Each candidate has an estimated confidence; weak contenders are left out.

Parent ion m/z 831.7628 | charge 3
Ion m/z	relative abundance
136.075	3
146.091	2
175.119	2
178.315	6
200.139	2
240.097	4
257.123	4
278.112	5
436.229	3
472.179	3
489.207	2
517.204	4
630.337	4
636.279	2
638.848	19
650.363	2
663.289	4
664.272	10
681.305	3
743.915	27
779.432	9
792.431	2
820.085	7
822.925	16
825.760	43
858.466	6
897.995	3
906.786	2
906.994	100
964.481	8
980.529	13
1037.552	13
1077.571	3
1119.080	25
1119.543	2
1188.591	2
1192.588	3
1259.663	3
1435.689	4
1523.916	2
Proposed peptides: {"QQYNFPASAPLPPPGQRPFPGAR": "very likely"}
PTMs: none | Calculated monoisotopic mass: 2492.2713 Da | Explained intensity: 81% | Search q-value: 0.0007 | Measured neutral mass: 2492.267 Da | Order not fixed by the main ion series: A7-S8, P10-L11, P12-A22
Annotation: 906.99: y18++, 825.76: precursor-H2O+++, 743.92: y14++, 1119.08: y21++, 638.85: y12++, 1037.55: y20++, 980.53: y19++, 664.27: b5-NH3, 779.43: y15++, 858.47: y17++, 278.11: int(YN), 663.29: b5-H2O, 517.20: b4-NH3, 240.10: b2-NH3, 257.12: b2, 630.34: y12-NH3++, 898.00: y18-H2O++, 1259.66: y12-NH3, 136.08: Imm-Y, 681.31: b5, 175.12: y1

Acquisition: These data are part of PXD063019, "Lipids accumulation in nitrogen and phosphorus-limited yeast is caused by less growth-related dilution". The study covers Yarrowia lipolytica and Rhodotorula toruloides. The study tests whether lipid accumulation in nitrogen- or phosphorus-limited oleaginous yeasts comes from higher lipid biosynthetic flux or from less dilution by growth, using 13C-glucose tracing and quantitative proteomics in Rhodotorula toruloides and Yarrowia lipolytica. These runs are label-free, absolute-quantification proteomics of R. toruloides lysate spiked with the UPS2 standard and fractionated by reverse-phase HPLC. Sample details: strain: IFO0880; material: cells; method: label-free data-dependent acquisition, Orbitrap Fusion Lumos. Proteins were proteolysed with trypsin. For these spectra the fragmentation method was HCD.